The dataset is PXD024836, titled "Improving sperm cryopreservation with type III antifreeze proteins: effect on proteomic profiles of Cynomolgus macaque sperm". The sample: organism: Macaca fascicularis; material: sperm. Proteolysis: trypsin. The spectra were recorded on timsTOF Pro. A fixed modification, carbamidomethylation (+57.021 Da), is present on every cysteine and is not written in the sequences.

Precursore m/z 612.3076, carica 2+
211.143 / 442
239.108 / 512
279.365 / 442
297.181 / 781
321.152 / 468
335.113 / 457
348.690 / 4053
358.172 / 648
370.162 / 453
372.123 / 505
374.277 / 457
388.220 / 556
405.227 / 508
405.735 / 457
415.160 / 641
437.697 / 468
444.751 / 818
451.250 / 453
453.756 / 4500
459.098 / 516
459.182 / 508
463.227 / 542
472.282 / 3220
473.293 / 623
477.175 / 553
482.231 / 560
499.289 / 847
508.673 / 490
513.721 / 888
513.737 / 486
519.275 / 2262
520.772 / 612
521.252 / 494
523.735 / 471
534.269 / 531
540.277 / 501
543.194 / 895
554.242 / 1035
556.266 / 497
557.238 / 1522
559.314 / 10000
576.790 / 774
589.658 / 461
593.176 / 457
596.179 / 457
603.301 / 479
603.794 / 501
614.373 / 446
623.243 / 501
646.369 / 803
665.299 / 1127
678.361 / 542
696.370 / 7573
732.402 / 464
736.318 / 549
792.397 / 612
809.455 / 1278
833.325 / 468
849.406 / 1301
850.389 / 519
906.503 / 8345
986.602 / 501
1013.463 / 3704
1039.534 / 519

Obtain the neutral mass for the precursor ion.
Applying (m/z − 1.00728) × 2 yields 1222.601 Da.

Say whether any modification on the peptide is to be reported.
No modifications to list.

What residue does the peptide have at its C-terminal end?
It is arginine (R).

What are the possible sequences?
ADMPLHSPLSR
Estimated confidence: 0.99

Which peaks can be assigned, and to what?
472.282 is y4 | 559.314 is y5 +S | 696.370 is y6 +H | 348.690 is y6 2+ | 809.455 is y7 +L | 405.227 is y7 2+ | 906.503 is y8 +P | 453.756 is y8 2+ | 519.275 is y9 2+ +M | 576.790 is y10 2+ +D | 415.160 is b4 | 665.299 is b6 +LH | 678.361 is y6-H2O | 444.751 is y8-H2O 2+ | 603.301 is prec-H2O 2+ | 603.794 is prec-NH3 2+ | 211.143 is int PL

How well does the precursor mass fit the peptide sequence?
Calculation gives m/z 612.3137, hence an error of -10.0 ppm.

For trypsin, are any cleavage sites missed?
None.